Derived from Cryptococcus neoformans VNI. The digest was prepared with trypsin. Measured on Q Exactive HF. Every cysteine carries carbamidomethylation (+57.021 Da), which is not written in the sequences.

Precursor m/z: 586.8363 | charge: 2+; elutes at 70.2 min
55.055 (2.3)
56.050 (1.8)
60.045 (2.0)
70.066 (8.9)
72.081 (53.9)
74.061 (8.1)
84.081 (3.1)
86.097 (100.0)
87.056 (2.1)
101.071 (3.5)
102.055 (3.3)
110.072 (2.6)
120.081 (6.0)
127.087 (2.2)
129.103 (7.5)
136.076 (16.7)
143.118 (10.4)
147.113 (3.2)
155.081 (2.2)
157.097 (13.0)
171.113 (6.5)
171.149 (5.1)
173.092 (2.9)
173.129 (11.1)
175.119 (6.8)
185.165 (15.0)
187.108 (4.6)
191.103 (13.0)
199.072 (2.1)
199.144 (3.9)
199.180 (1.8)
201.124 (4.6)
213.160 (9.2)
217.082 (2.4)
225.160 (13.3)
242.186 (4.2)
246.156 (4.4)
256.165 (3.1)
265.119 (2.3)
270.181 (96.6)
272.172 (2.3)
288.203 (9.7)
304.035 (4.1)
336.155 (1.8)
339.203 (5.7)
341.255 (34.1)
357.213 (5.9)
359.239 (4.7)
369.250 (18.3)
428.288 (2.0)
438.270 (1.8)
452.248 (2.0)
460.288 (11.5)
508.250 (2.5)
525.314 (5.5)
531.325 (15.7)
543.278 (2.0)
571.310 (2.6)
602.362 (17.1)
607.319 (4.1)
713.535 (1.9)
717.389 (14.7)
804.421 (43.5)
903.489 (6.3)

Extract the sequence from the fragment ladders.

The precursor m/z of 586.8363 at charge 2+ translates to a neutral mass of 1171.658 Da.

Start at 19.018 (water plus a proton) and follow the y series from the C-terminus:
y1 175.119: +156.101 = R
y2 246.156: +71.037 = A
y3 359.239: +113.083 = L/I
y4 460.288: +101.049 = T
y5 531.325: +71.037 = A
y6 602.362: +71.037 = A
y7 717.389: +115.027 = D
y8 804.421: +87.032 = S
y9 903.489: +99.068 = V
The whole peptide (MH+) lies 269.18 above the last y ion, matching possibly L/I + R

b ions, from the N-terminus, starting at a proton (1.007):
b 157.097: +156.090 = possibly R, or G + V
b 270.181: +113.084 = L/I
b 369.250: +99.069 = V
b 571.310: +202.060 = possibly A + M, or D + S

Sequence with mass gaps: [156.090]LVSDAATLAR. L = Leu or Ile.

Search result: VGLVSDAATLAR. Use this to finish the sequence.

VG weighs 156.090, for the gap of 156.090.
The peptide's calculated mass is 1171.656 Da.

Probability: 99%
Peak annotations: imm(S) 60.045; imm(V) 72.081; imm(T) 74.061; imm(L/I) 86.097; a2 129.103; internal-GL-CO 143.118; internal-AT-H2O 155.081; b2 157.097; internal-GL 171.113; internal-AT 173.092; y1 175.119; internal-LV-CO 185.165; internal-VS 187.108; internal-LV 213.160; a3 242.186; y2 246.156; b3 270.181; a4 341.255; internal-GLVS 357.213; y3 359.239; b4 369.250; b5-H2O 438.270; y9^2 452.248; y4 460.288; y5 531.325; b6 571.310; y6 602.362; y7 717.389; y8 804.421; y9 903.489